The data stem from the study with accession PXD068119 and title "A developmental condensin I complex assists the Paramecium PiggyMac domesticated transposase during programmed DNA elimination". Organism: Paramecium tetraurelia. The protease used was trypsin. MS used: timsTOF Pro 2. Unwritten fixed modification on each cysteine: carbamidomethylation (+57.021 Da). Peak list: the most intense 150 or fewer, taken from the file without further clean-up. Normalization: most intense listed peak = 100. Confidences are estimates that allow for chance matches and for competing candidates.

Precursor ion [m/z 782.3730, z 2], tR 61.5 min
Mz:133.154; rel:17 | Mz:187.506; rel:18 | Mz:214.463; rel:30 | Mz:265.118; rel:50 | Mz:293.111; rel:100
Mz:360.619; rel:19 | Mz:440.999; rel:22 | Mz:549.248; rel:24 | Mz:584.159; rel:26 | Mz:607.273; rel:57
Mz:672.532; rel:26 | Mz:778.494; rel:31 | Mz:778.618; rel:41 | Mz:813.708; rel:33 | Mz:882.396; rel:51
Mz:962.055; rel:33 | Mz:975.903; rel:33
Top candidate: EYIIYFQPM[Oxidation]ESK (confidence 90%)
Elemental formula: C73H106N14O22S | Mass error: -0.8 ppm | Intensity explained: 42% | Stretches of unproven order: E1-Y2, I3-Y5, F6-Q7, P8-K12
Assignments: a2 265.118, b2 293.111, y5 607.273, y7 882.396